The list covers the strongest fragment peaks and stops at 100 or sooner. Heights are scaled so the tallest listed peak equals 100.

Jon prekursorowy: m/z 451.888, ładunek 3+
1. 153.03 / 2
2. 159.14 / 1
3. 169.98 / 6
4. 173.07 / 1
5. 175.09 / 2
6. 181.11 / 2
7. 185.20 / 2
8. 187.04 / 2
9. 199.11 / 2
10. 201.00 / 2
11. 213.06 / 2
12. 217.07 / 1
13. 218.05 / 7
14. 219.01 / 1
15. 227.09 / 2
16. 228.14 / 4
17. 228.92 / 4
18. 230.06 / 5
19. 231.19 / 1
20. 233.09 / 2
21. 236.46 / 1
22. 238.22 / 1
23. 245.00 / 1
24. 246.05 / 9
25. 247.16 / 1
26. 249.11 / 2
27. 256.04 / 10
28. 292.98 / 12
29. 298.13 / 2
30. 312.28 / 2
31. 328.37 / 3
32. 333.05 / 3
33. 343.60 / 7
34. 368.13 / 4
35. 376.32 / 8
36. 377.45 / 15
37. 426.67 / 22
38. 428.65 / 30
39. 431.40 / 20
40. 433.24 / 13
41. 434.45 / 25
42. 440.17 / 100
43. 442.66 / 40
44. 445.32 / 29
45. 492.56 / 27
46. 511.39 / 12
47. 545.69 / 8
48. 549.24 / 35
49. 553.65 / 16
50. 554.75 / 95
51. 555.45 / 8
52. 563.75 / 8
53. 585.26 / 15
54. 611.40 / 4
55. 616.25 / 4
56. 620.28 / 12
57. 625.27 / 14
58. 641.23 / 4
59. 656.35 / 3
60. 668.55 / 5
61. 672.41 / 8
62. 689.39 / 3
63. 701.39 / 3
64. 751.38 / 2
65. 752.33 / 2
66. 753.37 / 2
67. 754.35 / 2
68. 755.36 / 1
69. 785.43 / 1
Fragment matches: 585.26 (y_4), 672.41 (y_5), 511.39 (y_8^2), 554.75 (y_9^2), 620.28 (y_10^2), 246.05 (b_2), 333.05 (b_3), 228.14 (b_2-H2O), 751.38 (b_7-H2O), 218.05 (a_2)
Call: NMSVHLSPC[Carbamidomethyl]FR[Label:13C(6)]
Certainty: secure, 99%
Modified residues: carbamidomethylation on C9 and a heavy SILAC label on R11; Elemental formula: C51[13C]6H90N18O16S2; Calculated mass: 1352.6425 Da; Backbone bonds with an ion: 5 of 10; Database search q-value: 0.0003; Taxon: Homo sapiens; Observed mass: 1352.642 Da

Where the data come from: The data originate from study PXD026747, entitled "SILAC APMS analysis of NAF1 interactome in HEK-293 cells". Sample from Homo sapiens. Recorded for this sample: strain: Flp-In T-REx 293; material: cells; time: 3 h induction. Cleaved with trypsin. Spectrometer: LTQ Orbitrap Elite. Fragment m/z values are accurate only to about 0.5.